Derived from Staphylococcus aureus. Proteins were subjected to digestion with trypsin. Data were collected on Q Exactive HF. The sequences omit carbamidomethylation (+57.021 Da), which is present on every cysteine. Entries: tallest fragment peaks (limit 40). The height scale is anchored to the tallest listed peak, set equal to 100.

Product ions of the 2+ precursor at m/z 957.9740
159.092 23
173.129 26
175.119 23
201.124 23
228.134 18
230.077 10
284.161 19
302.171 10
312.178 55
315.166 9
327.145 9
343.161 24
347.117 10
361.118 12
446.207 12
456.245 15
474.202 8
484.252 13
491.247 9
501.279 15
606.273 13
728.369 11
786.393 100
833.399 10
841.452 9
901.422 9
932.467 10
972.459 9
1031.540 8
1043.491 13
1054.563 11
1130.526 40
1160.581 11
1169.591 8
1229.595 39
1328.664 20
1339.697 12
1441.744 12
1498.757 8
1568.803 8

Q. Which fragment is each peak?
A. 175.119 y1, 501.279 y4, 786.393 y7, 901.422 y8, 972.459 y9, 1043.491 y10, 1130.526 y11, 1229.595 y12, 1328.664 y13, 1441.744 y14, 361.118 b4, 474.202 b5, 484.252 y4-17, 446.207 a5, 228.134 int. GGI, 230.077 int. DGG, 343.161 int. DGGI

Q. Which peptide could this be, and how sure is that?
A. MDGGILVVSAADGPMPQTR 99%

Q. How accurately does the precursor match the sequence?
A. m/z (calc) = 957.9742; error = -0.2 ppm.